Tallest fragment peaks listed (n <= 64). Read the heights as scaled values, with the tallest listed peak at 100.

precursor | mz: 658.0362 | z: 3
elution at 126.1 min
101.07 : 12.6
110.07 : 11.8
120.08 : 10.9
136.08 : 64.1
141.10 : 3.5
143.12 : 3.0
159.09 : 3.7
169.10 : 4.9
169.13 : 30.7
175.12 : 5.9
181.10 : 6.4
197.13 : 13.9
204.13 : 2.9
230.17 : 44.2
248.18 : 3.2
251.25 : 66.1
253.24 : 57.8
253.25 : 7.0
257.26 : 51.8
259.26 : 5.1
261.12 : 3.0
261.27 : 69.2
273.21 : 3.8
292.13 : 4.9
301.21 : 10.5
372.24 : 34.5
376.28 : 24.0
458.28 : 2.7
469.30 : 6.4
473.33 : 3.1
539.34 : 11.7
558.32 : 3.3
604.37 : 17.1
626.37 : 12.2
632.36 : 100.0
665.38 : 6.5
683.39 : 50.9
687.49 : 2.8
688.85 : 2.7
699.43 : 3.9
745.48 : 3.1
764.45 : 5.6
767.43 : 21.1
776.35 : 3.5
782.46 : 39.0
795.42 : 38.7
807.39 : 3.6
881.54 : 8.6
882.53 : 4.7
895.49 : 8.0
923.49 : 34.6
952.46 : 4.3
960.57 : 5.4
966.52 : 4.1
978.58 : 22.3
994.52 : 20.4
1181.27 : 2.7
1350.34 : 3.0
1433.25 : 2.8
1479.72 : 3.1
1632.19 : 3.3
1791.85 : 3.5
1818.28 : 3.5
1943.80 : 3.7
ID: [+229.1629]-AAPYYQAPVVGSYK[+229.1629]
Assignment confidence: 99%
PTMs: a TMT 6/10/11-plex tag on the N-terminus and a TMT 6/10/11-plex tag on K14
Calculated monoisotopic mass: 1971.0871 Da
Mass error: -0.2 ppm
Explained intensity: 64%
Bond coverage: 13 of 13
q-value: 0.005
Protein: Uncharacterized protein (MGAL_10B003274, A0A8B6EZW5)
Position in protein: 267-280
Termini: one end was not made by the enzyme
Peak identities:
376.28: y1
539.34: y2
626.37: y3
683.39: y4
782.46: y5
881.54: y6
978.58: y7
301.21: b1
372.24: b2
469.30: b3
632.36: b4
795.42: b5
923.49: b6
994.52: b7
665.38: y4-H2O
764.45: y5-H2O
960.57: y7-H2O
273.21: a1
604.37: a4
767.43: a5
895.49: a6
141.10: int. AP-CO
169.10: int. AP
169.13: int. PV-CO
197.13: int. PV
261.12: int. PY
292.13: int. YQ
101.07: immonium Q
136.08: immonium Y
230.17: tag ion

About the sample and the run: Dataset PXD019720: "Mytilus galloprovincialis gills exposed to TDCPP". The sample under study is from Mytilus galloprovincialis. Recorded for this sample: run type: fraction series; material: gills; mixed conditions: control, solvent control (acetone) and TDCPP 10 µg/L at 7 and 28 days; extract: high pH reversed-phase peptide fraction; fraction: fraction 6. Proteins were proteolysed with trypsin. MS used: LTQ Orbitrap Elite.